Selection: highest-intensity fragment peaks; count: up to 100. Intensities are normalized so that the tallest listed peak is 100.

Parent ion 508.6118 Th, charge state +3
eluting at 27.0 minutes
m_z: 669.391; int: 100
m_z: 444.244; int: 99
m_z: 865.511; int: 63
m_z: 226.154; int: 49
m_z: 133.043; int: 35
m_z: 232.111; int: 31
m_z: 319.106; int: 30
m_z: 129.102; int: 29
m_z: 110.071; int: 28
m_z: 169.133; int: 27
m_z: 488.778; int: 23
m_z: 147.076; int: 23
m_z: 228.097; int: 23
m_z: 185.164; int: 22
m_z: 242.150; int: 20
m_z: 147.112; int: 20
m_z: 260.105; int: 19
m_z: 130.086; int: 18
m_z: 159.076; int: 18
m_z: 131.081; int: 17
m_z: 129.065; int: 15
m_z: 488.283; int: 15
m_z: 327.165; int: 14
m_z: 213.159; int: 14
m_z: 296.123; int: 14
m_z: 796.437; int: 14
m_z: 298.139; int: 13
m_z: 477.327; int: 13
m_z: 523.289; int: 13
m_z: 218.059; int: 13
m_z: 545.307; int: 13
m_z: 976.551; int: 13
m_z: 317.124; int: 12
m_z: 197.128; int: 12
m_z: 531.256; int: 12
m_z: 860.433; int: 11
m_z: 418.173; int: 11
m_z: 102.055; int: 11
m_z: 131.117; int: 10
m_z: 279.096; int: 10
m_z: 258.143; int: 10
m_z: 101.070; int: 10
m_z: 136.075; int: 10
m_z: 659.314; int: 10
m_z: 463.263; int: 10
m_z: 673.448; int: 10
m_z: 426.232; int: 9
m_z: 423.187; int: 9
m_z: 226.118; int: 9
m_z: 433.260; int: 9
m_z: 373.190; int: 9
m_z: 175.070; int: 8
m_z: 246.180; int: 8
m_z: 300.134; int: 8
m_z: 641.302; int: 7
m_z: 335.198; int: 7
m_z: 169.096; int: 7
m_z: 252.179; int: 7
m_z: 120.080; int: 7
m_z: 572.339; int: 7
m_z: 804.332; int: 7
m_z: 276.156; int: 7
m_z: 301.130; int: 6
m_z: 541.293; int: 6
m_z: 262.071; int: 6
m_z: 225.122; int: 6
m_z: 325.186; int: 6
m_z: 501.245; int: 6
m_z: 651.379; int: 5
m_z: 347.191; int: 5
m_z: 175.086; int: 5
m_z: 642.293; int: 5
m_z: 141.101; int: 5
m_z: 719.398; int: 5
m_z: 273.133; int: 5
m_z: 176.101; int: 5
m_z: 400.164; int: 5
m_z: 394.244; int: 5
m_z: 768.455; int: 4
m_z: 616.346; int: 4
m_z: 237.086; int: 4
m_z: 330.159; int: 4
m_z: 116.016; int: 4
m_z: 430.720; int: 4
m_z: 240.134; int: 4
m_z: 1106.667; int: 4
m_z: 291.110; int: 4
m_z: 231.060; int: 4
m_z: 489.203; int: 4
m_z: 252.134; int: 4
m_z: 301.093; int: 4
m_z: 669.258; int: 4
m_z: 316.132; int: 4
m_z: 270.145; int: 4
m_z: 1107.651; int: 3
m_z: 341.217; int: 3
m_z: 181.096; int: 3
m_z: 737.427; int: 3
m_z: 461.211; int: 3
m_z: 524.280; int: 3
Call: TGC(cam)VIQPVPKPAEK [secure, 99%]
Calculated mass: 1522.8177 Da
Precursor error: -2.7 ppm
Bond coverage: 12 of 13
Residues the ladder does not order: T1-G2
Peak annotations: y6 669.391, y4 444.244, y8 865.511, PK internal 226.154, imm C(cam) 133.043, C(cam)V-CO internal 232.111, b3 319.106, y1-H2O 129.102, PV-CO internal 169.133, y9-NH3^2 488.778, VI-CO internal 185.164, IQ internal 242.150, y1 147.112, C(cam)V internal 260.105, y1-NH3 130.086, b2 159.076, a2 131.081, y9-H2O^2 488.283, VI internal 213.159, PAE internal 298.139, PKPAE internal 523.289, GC(cam) internal 218.059, y9-NH3 976.551, GC(cam)V internal 317.124, PV internal 197.128, b5 531.256, b4 418.173, imm E 102.055, y2-H2O 258.143, imm Q 101.070, b6 659.314, y4-H2O 426.232, QP internal 226.118, y8^2 433.260, C(cam)VI internal 373.190, b6-H2O 641.302, y6^2 335.198, PA internal 169.096, y5 572.339, y2 276.156, QPV internal 325.186, C(cam)VIQ internal 501.245, y6-H2O 651.379, y3 347.191, b6-NH3 642.293, PA-CO internal 141.101, b4-H2O 400.164, PKPA internal 394.244, y7 768.455, a3 291.110, b3-H2O 301.093, VIQ internal 341.217

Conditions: Conditions of this sample: run type: standard. Method used for fragmentation: HCD. No biological sample was used; the peptides were synthesised.